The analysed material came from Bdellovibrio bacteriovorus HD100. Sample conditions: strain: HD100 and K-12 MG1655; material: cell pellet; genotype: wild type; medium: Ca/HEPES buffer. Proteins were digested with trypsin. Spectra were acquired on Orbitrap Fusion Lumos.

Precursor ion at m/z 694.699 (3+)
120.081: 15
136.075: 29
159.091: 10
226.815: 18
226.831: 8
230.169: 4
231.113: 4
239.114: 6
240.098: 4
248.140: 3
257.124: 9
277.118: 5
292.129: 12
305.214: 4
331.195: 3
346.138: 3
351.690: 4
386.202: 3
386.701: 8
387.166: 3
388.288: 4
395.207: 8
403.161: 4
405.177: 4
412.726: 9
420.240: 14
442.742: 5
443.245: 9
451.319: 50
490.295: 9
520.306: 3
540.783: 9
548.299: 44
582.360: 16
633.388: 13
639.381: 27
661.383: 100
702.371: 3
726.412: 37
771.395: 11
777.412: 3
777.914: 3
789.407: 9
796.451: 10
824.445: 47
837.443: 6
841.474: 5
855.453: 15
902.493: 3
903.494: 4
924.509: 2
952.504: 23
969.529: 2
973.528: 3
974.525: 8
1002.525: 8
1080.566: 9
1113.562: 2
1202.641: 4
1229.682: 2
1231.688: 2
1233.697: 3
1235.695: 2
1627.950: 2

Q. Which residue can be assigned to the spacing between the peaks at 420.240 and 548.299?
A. Measured gap 128.059 versus residue mass 128.059: a match to glutamine (Q).

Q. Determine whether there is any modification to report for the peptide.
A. Modified: yes (a TMTpro tag on the N-terminus and a TMTpro tag on K12).

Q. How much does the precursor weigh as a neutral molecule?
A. It is 2081.075 Da, since (m/z − 1.00728) × 3 gives that value.

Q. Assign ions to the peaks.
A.
451.319	y1 +K[TMTpro]
582.360	y2 +M
639.381	y3 +G
726.412	y4 +S
855.453	y5 +E
1002.525	y6 +F
420.240	b1 +[TMTpro]-D
548.299	b2 +Q
661.383	b3 +L
824.445	b4 +Y
952.504	b5 +Q
1080.566	b6 +Q
837.443	y5-H2O
1113.562	y7-NH3
520.306	a2
633.388	a3
796.451	a4
924.509	a5
257.124	QQ internal
277.118	FE internal
292.129	YQ internal
387.166	QFE-H2O internal
405.177	QFE internal
120.081	F immonium
136.075	Y immonium
305.214	tag ion

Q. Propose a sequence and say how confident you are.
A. {"[TMTpro]-DQLYQQFESGMK[TMTpro]": 0.99}

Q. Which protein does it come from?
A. arsenite-transporting ATPase (Bd3762, Q6MH03), residues 311 to 322.

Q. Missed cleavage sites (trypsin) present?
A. None present.

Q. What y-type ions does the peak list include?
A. y1, y2, y3, y4, y5 and y6.